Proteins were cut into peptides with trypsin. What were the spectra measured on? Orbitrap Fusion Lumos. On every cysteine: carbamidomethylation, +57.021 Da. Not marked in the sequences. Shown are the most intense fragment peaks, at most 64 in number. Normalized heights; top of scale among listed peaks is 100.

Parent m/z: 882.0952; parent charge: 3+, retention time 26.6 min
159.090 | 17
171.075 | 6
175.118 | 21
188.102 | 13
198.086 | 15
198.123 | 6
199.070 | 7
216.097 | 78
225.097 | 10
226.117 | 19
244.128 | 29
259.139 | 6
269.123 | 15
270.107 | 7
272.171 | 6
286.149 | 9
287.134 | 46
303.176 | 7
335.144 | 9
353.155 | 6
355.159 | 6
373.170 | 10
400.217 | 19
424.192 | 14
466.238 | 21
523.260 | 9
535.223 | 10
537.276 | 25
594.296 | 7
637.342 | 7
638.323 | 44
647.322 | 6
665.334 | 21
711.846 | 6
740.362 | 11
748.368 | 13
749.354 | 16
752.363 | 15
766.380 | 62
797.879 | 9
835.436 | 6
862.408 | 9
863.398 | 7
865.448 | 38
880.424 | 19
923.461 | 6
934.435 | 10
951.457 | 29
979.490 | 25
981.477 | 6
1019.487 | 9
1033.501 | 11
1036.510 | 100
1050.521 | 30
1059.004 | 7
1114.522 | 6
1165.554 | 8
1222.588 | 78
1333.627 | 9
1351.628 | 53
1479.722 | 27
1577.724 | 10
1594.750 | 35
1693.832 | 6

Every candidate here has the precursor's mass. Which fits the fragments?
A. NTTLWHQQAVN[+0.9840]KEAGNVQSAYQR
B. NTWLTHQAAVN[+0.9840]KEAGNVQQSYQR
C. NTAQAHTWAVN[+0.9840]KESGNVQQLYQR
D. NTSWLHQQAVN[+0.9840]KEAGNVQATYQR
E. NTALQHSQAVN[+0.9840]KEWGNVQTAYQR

E - NTALQHSQAVN[+0.9840]KEWGNVQTAYQR.

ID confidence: 95%
Marked peaks: y1 175.118; y2 303.176; y3 466.238; y4 537.276; y5 638.323; y6 766.380; y7 865.448; y8 979.490; y9 1036.510; y10 1222.588; y11 1351.628; y12 1479.722; y12++ 740.362; y13 1594.750; y13++ 797.879; y14 1693.832; y18++ 1059.004; b2 216.097; b3 287.134; b4 400.217; b6 665.334; b7 752.363; b8 880.424; b9 951.457; b10 1050.521; b11 1165.554; b12++ 647.322; b13++ 711.846; y2-NH3 286.149; y6-H2O 748.368; y6-NH3 749.354; y9-NH3 1019.487; y11-H2O 1333.627; y13-NH3 1577.724; y17-H2O++ 981.477; y19-NH3++ 1114.522; b2-H2O 198.086; b2-NH3 199.070; b3-H2O 269.123; b3-NH3 270.107; b8-H2O 862.408; b8-NH3 863.398; b9-NH3 934.435; b10-NH3 1033.501; a2 188.102; a3 259.139; a6 637.342; a9 923.461; int HS 225.097; int N[+0.9840]K 244.128; int QHS-H2O 335.144; int QHS 353.155; int N[+0.9840]KE-H2O 355.159; int N[+0.9840]KE 373.170; int HSQA 424.192; imm. W 159.090